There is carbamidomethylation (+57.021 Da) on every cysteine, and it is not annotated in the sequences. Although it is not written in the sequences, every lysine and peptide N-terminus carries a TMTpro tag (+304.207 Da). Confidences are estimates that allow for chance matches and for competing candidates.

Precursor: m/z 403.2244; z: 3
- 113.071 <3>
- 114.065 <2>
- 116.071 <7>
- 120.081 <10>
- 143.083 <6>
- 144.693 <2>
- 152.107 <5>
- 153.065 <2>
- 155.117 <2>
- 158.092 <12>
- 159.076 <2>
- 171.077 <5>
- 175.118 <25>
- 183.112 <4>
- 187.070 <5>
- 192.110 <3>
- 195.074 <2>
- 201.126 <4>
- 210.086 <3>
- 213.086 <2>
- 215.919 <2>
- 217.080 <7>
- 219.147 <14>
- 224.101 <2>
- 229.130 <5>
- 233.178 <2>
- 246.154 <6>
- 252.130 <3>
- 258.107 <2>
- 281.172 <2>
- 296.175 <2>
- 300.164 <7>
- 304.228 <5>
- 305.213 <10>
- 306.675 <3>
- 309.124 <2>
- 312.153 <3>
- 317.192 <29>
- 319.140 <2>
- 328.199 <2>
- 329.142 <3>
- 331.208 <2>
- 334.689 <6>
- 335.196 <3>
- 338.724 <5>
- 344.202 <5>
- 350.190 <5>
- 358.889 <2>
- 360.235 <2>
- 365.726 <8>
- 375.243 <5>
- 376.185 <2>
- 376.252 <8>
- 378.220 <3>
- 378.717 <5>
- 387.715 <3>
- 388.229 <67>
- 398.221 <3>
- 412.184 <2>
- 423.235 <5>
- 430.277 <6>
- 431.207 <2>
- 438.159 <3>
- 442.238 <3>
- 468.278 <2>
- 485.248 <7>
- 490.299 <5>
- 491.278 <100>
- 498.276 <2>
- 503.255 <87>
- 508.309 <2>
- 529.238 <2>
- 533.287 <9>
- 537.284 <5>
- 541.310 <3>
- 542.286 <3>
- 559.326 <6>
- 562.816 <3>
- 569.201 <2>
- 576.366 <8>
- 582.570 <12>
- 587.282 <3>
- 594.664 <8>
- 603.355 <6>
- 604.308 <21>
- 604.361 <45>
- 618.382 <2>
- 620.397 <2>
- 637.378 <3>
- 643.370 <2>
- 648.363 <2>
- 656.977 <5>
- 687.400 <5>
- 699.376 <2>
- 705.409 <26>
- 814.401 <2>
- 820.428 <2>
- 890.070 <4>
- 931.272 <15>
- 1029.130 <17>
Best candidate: ADLTDAAAR
ID confidence: 0.99
Close rivals: -
Modified residues: only the fixed ones; Molecular formula: C44[13C]7H87N13[15N]2O18; Error: -1.3 ppm; Intensity explained: 64%; Backbone bonds with an ion: 8 of 8; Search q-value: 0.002; Protein: Glial fibrillary acidic protein (GFAP, P14136); Protein positions: 262-270; Organism: Homo sapiens
What each peak is:
- 175.118: y1
- 246.154: y2
- 317.192: y3
- 388.229: y4
- 503.255: y5
- 252.130: y5++
- 604.308: y6
- 376.252: b1
- 491.278: b2
- 604.361: b3
- 705.409: b4
- 820.428: b5
- 158.092: y1-NH3
- 229.130: y2-NH3
- 300.164: y3-NH3
- 485.248: y5-H2O
- 587.282: y6-NH3
- 699.376: y7-H2O
- 350.190: y7-H2O++
- 814.401: y8-H2O
- 687.400: b4-H2O
- 576.366: a3
- 143.083: internal-AA
- 159.076: internal-DA-CO
- 187.070: internal-DA
- 217.080: internal-TD
- 258.107: internal-DAA
- 329.142: internal-DAAA
- 305.213: tag ion

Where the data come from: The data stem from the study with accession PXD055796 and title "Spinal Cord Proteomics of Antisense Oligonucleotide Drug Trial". The sample comes from Homo sapiens. Sample details: run type: fraction series; material: spinal cord tissue; extract: high-pH reversed-phase peptide fraction; fraction: 49. Enzyme used for proteolysis: trypsin. Spectra were recorded on Orbitrap Astral using HCD fragmentation.